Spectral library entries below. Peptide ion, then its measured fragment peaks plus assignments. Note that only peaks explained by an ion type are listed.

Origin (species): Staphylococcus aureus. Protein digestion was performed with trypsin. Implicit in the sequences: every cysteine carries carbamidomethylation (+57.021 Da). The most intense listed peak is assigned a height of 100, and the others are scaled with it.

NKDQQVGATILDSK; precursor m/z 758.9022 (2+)
(129.102, 77) y_1-H2O | (130.087, 15) y_1-NH3 | (147.113, 29) y_1 | (216.134, 20) y_2-H2O | (226.118, 22) b_2-NH3 |
(234.145, 100) y_2 | (243.143, 14) b_2 | (329.182, 11) internal-VGAT | (349.171, 20) y_3 | (358.172, 19) b_3 |
(462.253, 13) y_4 | (676.389, 19) y_6 | (750.394, 21) precursor-NH3^2+ | (804.448, 42) y_8 | (903.521, 21) y_9 |
(1159.621, 14) y_11 | (1274.656, 28) y_12
Certainty: 0.99

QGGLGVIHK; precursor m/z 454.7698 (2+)
(72.082, 9) imm(V) | (84.045, 14) imm(Q-NH3) | (84.081, 28) imm(K-NH3) | (86.097, 100) imm(L/I) | (101.071, 17) a_1 |
(101.108, 4) imm(K) | (110.072, 41) imm(H) | (129.103, 40) y_1-H2O | (130.087, 14) y_1-NH3 | (143.118, 14) internal-GL-CO |
(147.113, 29) y_1 | (158.093, 3) a_2 | (168.077, 5) b_2-H2O | (169.061, 11) b_2-NH3 | (171.113, 3) internal-GL |
(186.088, 8) b_2 | (226.082, 4) b_3-NH3 | (243.108, 6) b_3 | (251.150, 12) internal-IH | (266.161, 20) y_2-H2O |
(277.177, 4) y_5^2+ | (284.172, 42) y_2 | (333.717, 6) y_6^2+ | (339.166, 9) b_4-NH3 | (362.228, 5) y_7^2+ |
(372.712, 8) b_8-H2O^2+ | (379.245, 7) y_3-H2O | (381.716, 8) b_8^2+ | (390.742, 3) y_8^2+ | (395.205, 4) b_5-H2O |
(396.188, 23) b_5-NH3 | (397.256, 19) y_3 | (407.242, 7) internal-GVIH | (445.765, 70) precursor-H2O^2+ | (446.261, 58) precursor-NH3^2+ |
(494.272, 14) b_6-H2O | (495.258, 7) b_6-NH3 | (496.325, 6) y_4 | (553.347, 45) y_5 | (607.358, 13) b_7-H2O |
(723.452, 5) y_7 | (780.479, 6) y_8
Certainty: 0.99

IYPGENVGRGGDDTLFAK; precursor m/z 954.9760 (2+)
(136.075, 15) imm(Y) | (147.112, 13) y_1 | (200.139, 4) y_2-H2O | (215.138, 3) internal-TL | (218.150, 21) y_2 |
(249.160, 21) a_2 | (277.154, 12) b_2 | (284.123, 7) internal-PGE | (365.219, 19) y_3 | (398.167, 3) internal-PGEN |
(579.351, 13) y_5 | (807.890, 5) y_16-H2O^2+ | (808.392, 10) y_16-NH3^2+ | (816.903, 100) y_16^2+ | (898.443, 15) y_17^2+ |
(946.479, 5) precursor-NH3^2+ | (1136.571, 7) y_11 | (1215.575, 4) b_12 | (1330.601, 16) b_13 | (1332.662, 4) y_13-NH3 |
(1431.639, 6) b_14 | (1516.742, 5) a_15 | (1535.763, 7) y_15 | (1544.729, 7) b_15 | (1545.725, 8) b_15 13C |
(1615.785, 5) y_16-NH3 | (1632.805, 20) y_16 | (1691.795, 8) b_16 | (1762.830, 8) b_17
Certainty: 0.99

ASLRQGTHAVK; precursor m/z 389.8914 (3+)
(84.081, 47) imm(K-NH3) | (86.097, 82) imm(L/I) | (110.072, 29) imm(H) | (129.103, 50) y_1-H2O | (130.087, 29) y_1-NH3 |
(131.082, 23) a_2 | (147.113, 45) y_1 | (159.077, 17) b_2 | (173.128, 5) internal-SL-CO | (201.124, 12) internal-SL |
(209.104, 9) internal-HA | (227.643, 12) y_4^2+ | (246.181, 15) y_2 | (317.219, 16) y_3 | (366.213, 10) y_10^3+ |
(383.886, 7) precursor-H2O^3+ | (384.220, 14) precursor-NH3^3+ | (417.223, 11) b_8-H2O^2+ | (417.717, 6) b_8-NH3^2+ | (426.229, 71) b_8^2+ |
(448.759, 11) y_8^2+ | (454.280, 9) y_4 | (461.749, 20) b_9^2+ | (496.785, 7) y_9-NH3^2+ | (505.300, 45) y_9^2+ |
(539.810, 13) y_10-H2O^2+ | (540.306, 16) y_10-NH3^2+ | (548.816, 100) y_10^2+ | (851.451, 9) b_8
Certainty: 0.99